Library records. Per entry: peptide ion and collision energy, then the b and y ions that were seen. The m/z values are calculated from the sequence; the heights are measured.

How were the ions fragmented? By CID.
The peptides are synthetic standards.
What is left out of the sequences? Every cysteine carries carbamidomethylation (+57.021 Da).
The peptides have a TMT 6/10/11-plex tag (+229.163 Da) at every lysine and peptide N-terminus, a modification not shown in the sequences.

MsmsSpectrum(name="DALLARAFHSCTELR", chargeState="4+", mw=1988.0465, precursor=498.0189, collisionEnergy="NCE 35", x=[175.119,288.203,339.666,345.197,374.178,383.182,408.907,416.234,417.246,426.212,435.274,437.917,449.891,451.711,470.793,487.586,491.261,518.293,525.245,529.318,544.327,548.959,560.764,567.958,605.652,612.856,638.814,642.402,656.372,674.333,678.324,713.440,730.875,736.388,765.356,851.433], height=[4.0,64.0,4.0,10.0,4.0,7.0,34.0,7.0,11.0,1.0,6.0,42.0,1.0,3.0,32.0,4.0,2.0,47.0,7.0,16.0,100.0,16.0,2.0,92.0,14.0,84.0,2.0,5.0,17.0,5.0,21.0,3.0,5.0,1.0,22.0,2.0], assignment=["y1","y2","y5 2+","b1","y9 3+","y6 2+","b9 3+","b2","y3","y10 3+","b6 2+","b10 3+","y11 3+","y7 2+","b7 2+","y12 3+","b11 3+","y4","y8 2+","b3","b8 2+","y14 3+","y9 2+","b13 3+","b14 3+","b9 2+","y10 2+","b4","b10 2+","y11 2+","y5","b5","y12 2+","b11 2+","y6","b13 2+"])

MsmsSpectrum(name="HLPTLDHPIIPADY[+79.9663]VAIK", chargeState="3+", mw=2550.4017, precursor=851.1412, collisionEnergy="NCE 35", x=[289.187,330.236,339.710,367.229,376.276,453.766,480.313,489.360,509.265,522.295,544.783,560.397,570.822,577.366,593.310,627.364,649.852,659.465,678.414,683.906,706.394,732.432,754.920,767.951,791.498,823.449,825.464,880.963,902.495,906.525,937.505,946.979,988.029,996.513,1017.522,1032.032,1036.555,1043.583,1088.559,1093.097,1140.636,1185.612,1253.720,1298.696,1366.804,1411.780,1508.833], height=[1.0,3.0,1.0,6.0,30.0,3.0,11.0,11.0,1.0,21.0,2.0,11.0,13.0,4.0,20.0,56.0,7.0,18.0,6.0,100.0,5.0,9.0,20.0,10.0,11.0,44.0,33.0,3.0,12.0,26.0,3.0,4.0,5.0,8.0,9.0,6.0,7.0,30.0,17.0,4.0,2.0,79.0,4.0,10.0,8.0,2.0,3.0], assignment=["b3 2+","y4 2+","b4 2+","b1","y1","b6 2+","b2","y2","y6 2+","b7 2+","y7 2+","y3","b8 2+","b3","y8 2+","b9 2+","y9 2+","y4","b4","b10 2+","y10 2+","b11 2+","y11 2+","b12 2+","b5","y12 2+","b13 2+","y13 2+","y5","b6","y14 2+","b14 2+","y15 2+","b15 2+","y6","b16 2+","y16 2+","b7","y7","y17 2+","b8","y8","b9","y9","b10","y10","y11"])

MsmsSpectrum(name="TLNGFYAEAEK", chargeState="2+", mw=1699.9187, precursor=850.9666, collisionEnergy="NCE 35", x=[331.218,376.276,444.302,505.318,558.345,572.298,576.355,615.366,705.398,762.435,776.435,925.498,939.498,996.535,1086.567,1125.578,1143.588,1196.615,1257.631,1325.657,1370.715], height=[34.0,64.0,31.0,36.0,57.0,2.0,86.0,21.0,65.0,70.0,93.0,61.0,99.0,55.0,34.0,100.0,79.0,36.0,82.0,70.0,33.0], assignment=["b1","y1","b2","y2","b3","y8 2+","y3","b4","y4","b5","y5","b6","y6","b7","y7","b8","y8","b9","y9","b10","y10"])

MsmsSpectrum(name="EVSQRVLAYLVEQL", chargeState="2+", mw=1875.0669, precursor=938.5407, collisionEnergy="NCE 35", x=[359.213,458.281,488.271,521.316,545.313,556.835,601.356,638.367,673.372,694.909,744.443,764.419,808.964,829.473,872.993,1041.625,1112.662,1203.710,1275.726,1331.768,1388.810,1418.800,1487.878,1517.869,1616.921], height=[5.0,3.0,2.0,3.0,2.0,9.0,1.0,21.0,3.0,40.0,54.0,1.0,100.0,5.0,48.0,13.0,15.0,2.0,17.0,1.0,14.0,5.0,15.0,5.0,11.0], assignment=["b1","b2","y4","b7 2+","b3","b8 2+","y5","b9 2+","b4","b10 2+","b11 2+","y6","b12 2+","b5","b13 2+","b7","b8","y10","b9","y11","b10","y12","b11","y13","b12"])

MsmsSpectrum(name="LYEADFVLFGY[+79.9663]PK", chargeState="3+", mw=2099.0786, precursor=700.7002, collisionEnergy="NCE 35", x=[343.254,358.683,376.276,387.193,460.728,473.328,506.318,517.270,566.804,635.360,640.338,716.358,733.370,773.380,797.891,821.424,879.423,920.448,968.493,1033.532,1067.561,1180.645,1327.714], height=[11.0,1.0,23.0,6.0,24.0,100.0,1.0,12.0,9.0,9.0,6.0,14.0,4.0,46.0,1.0,3.0,1.0,16.0,8.0,3.0,22.0,31.0,14.0], assignment=["b1","y3 2+","y1","y4 2+","y5 2+","y2","b2","y6 2+","y7 2+","b3","y8 2+","y3","y10 2+","y4","y11 2+","b5","y12 2+","y5","b6","y6","b7","b8","b9"])

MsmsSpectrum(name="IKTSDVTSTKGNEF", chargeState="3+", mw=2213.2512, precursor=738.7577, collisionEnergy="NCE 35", x=[343.254,350.760,401.284,444.800,466.193,502.313,551.847,602.371,645.887,663.841,696.411,700.512,707.357,801.560,823.451,875.040,888.592,903.551,924.499,936.509,960.572,1003.619,1011.531,1025.093,1102.687,1112.578,1203.735,1211.647,1326.674,1413.706], height=[3.3,3.3,3.3,5.4,4.3,100.0,15.2,19.6,8.7,1.1,6.5,2.2,4.3,2.2,7.6,6.5,2.2,5.4,9.8,10.9,4.3,7.6,18.5,1.1,3.3,10.9,2.2,22.8,1.1,1.1], assignment=["b1","b2 2+","b3 2+","b4 2+","y4","b5 2+","b6 2+","b7 2+","b8 2+","y10 2+","b9 2+","b2","y11 2+","b3","y5","b10 2+","b4","b11 2+","y6","y13 2+","b12 2+","b5","y7","b13 2+","b6","y8","b7","y9","y10","y11"])

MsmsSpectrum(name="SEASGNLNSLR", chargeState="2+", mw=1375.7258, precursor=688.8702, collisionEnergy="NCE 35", x=[288.203,317.202,358.706,375.235,446.245,466.251,489.278,517.282,602.362,604.314,661.335,716.405,773.426,775.378,860.458,888.462,931.496,1002.505,1060.538,1089.537,1202.621], height=[8.0,27.0,7.0,9.0,87.0,1.0,19.0,47.0,14.0,36.0,15.0,8.0,33.0,75.0,62.0,58.0,100.0,42.0,39.0,35.0,39.0], assignment=["y2","b1","y6 2+","y3","b2","y9 2+","y4","b3","y5","b4","b5","y6","y7","b6","y8","b7","y9","b8","y10","b9","b10"])

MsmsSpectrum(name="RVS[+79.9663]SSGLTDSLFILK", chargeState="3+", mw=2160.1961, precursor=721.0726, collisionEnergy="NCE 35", x=[243.174,375.260,376.276,386.271,413.705,442.215,475.318,485.340,489.360,498.757,532.831,549.281,583.355,602.444,606.795,639.897,650.311,652.338,668.408,706.853,711.924,739.370,749.512,755.440,780.387,826.402,836.929,862.596,888.473,893.471,949.628,996.508,1064.655,1165.703,1212.582,1335.808], height=[1.0,2.0,51.0,2.0,2.0,3.0,1.0,5.0,75.0,10.0,1.0,2.0,2.0,60.0,40.0,4.0,20.0,10.0,5.0,23.0,15.0,2.0,65.0,2.0,94.0,2.0,100.0,11.0,1.0,63.0,18.0,2.0,6.0,4.0,2.0,2.0], assignment=["b2 2+","y4 2+","y1","b1","b5 2+","b6 2+","y6 2+","b2","y2","b7 2+","y7 2+","b8 2+","y8 2+","y3","b9 2+","y9 2+","b10 2+","b3","y10 2+","b11 2+","y11 2+","b4","y4","y12 2+","b12 2+","b5","b13 2+","y5","y14 2+","b14 2+","y6","b7","y7","y8","b9","y10"])